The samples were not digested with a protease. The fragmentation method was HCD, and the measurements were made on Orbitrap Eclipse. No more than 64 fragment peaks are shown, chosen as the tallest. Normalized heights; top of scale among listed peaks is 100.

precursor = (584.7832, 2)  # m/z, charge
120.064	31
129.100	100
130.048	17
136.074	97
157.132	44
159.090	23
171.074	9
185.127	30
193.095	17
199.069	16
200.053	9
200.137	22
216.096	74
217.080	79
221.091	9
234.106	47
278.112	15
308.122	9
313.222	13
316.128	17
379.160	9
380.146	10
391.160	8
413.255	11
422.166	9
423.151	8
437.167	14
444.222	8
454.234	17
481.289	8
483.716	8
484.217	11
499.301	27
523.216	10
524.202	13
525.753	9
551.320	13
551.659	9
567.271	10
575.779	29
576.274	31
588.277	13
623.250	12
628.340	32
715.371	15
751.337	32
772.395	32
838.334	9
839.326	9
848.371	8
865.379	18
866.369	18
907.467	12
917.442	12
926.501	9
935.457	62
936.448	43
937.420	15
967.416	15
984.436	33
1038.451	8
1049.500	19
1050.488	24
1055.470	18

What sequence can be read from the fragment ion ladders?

Precursor neutral mass is 1167.552 Da (m/z 584.7832, charge state 2+).

The y series is read from the C-terminus and starts from water plus a proton (19.018):
y1 120.064: +101.046 = T
y2 234.106: +114.042 = N
y 984.436: +750.330 = residues not identified by this step
y 1055.470: +71.034 = A
Remaining mass between the last y ion and MH+: 113.09 = L/I

The b ladder begins at 1.007 (a proton) and is read from the N-terminus:
b2 185.127: +184.120 = a gap that fits A + L/I (order open)
b3 313.222: +128.095 = K
b4 499.301: +186.079 = W
b5 628.340: +129.039 = E
b6 715.371: +87.031 = S
b7 772.395: +57.024 = G
b8 935.457: +163.062 = Y
b9 1049.500: +114.043 = N
Subtracting water and the last b ion from MH+: 101.05 = T

For the matched peptide, LAKWESGYNT, the calculated mass is 1167.556 Da. These steps cannot tell L from I.

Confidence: confident, 99%
Peaks accounted for: [(120.064, "y1"), (136.074, "immonium Y"), (157.132, "a2"), (159.090, "immonium W"), (185.127, "b2"), (193.095, "GY-CO internal"), (200.137, "AK internal"), (216.096, "y2-H2O"), (217.080, "y2-NH3"), (221.091, "GY internal"), (234.106, "y2"), (278.112, "YN internal"), (308.122, "SGY internal"), (313.222, "b3"), (316.128, "WE internal"), (379.160, "y3-H2O"), (380.146, "y3-NH3"), (422.166, "SGYN internal"), (437.167, "y4-NH3"), (444.222, "KWE internal"), (481.289, "b4-H2O"), (483.716, "y8-H2O^2"), (499.301, "b4"), (523.216, "y5-H2O"), (524.202, "y5-NH3"), (575.779, "precursor-H2O^2"), (576.274, "precursor-NH3^2"), (628.340, "b5"), (715.371, "b6"), (772.395, "b7"), (838.334, "y7-H2O"), (839.326, "y7-NH3"), (907.467, "a8"), (917.442, "b8-H2O"), (935.457, "b8"), (967.416, "y8-NH3"), (984.436, "y8"), (1038.451, "y9-NH3"), (1049.500, "b9"), (1055.470, "y9")]